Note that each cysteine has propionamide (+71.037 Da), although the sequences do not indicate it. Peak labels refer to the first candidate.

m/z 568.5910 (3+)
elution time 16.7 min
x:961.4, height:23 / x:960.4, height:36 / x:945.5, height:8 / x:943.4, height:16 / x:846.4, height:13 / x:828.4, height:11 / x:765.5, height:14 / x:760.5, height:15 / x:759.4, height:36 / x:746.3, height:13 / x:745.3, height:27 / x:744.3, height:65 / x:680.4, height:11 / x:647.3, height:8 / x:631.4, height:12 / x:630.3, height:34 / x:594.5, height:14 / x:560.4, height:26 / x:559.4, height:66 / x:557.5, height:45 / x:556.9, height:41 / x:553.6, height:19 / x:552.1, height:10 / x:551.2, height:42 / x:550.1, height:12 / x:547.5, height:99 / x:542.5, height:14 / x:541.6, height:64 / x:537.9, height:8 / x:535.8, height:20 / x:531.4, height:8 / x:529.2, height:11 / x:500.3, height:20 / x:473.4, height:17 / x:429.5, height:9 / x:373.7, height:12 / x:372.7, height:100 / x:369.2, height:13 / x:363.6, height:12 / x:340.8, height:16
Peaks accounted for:
369.2  y3
372.7  y6²⁺
473.4  y8²⁺
500.3  y4
531.4  a5
537.9  y9²⁺
630.3  b6
631.4  b6 13C
647.3  y5
744.3  y6
745.3  y6 13C
759.4  b7
760.5  b7 13C
765.5  b14²⁺ or y14-H2O²⁺
828.4  b8-H2O
846.4  b8
943.4  b9-NH3
945.5  y8
960.4  b9
961.4  b9 13C
Best match: RSDSLAESNPM(ox)MGHR
How sure: 0.75
Also possible: RSDSLAESNPMM(ox)GHR (confidence 0.20)
Observed mass: 1702.751 Da

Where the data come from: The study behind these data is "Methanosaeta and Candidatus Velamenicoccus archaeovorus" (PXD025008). Digestion: trypsin. Fragmentation by CID; spectra measured on LTQ Orbitrap Velos. Fragment masses are of low resolution, good to about 0.5 m/z.